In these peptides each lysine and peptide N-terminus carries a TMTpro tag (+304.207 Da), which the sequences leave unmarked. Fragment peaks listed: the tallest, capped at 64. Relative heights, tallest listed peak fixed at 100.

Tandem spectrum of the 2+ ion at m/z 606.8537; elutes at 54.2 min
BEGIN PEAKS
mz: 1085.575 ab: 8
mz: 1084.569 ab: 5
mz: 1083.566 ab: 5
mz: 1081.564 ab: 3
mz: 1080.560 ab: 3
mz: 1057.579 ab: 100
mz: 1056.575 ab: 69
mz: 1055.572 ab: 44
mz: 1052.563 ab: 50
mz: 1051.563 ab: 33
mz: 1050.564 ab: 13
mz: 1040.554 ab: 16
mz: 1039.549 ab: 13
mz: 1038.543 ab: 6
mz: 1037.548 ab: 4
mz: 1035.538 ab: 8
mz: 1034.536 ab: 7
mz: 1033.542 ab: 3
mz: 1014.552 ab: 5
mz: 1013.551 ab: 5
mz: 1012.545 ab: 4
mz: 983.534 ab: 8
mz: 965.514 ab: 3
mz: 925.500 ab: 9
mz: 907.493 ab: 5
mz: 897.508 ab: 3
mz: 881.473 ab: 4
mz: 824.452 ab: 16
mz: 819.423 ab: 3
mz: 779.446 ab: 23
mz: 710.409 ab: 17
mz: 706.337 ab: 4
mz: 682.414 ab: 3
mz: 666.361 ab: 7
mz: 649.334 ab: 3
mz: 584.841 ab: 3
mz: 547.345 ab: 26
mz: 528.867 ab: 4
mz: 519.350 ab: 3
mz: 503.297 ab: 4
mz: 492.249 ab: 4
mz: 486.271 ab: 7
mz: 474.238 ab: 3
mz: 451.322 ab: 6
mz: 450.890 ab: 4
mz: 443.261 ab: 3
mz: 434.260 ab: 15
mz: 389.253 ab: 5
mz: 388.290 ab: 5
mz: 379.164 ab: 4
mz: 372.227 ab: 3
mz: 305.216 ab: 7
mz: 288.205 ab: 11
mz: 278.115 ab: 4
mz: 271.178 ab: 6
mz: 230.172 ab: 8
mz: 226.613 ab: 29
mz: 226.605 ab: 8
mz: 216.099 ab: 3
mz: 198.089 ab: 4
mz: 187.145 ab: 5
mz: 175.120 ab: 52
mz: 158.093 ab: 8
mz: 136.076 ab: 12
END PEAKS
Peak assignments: y(1)+ 175.120, y(2)+ 288.205, y(3)+ 389.253, y(4)+ 503.297, y(5)+ 666.361, y(6)+ 779.446, b(1)+ 434.260, b(2)+ 547.345, b(3)+ 710.409, b(4)+ 824.452, b(5)+ 925.500, y(1)-NH3+ 158.093, y(2)-NH3+ 271.178, y(3)-NH3+ 372.227, y(4)-NH3+ 486.271, y(5)-NH3+ 649.334, b(5)-H2O+ 907.493, a(2)+ 519.350, a(3)+ 682.414, a(5)+ 897.508, internal YNT 379.164, internal LYNT 492.249, immonium Y 136.076, cleaved tag 305.216
Best candidate: ELYNTIR (likely, 75%) or EIYNTIR (long shot, 20%)
Mass alone cannot separate the I and L versions.
Observed mass: 1211.693 Da

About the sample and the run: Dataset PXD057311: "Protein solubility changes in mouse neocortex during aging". The origin of the sample is Mus musculus. Sample conditions: run type: fraction series; material: neocortex; fraction: basic pH fraction 64. The digestion used trypsin. MS/MS on Orbitrap Exploris 480, fragmentation by HCD.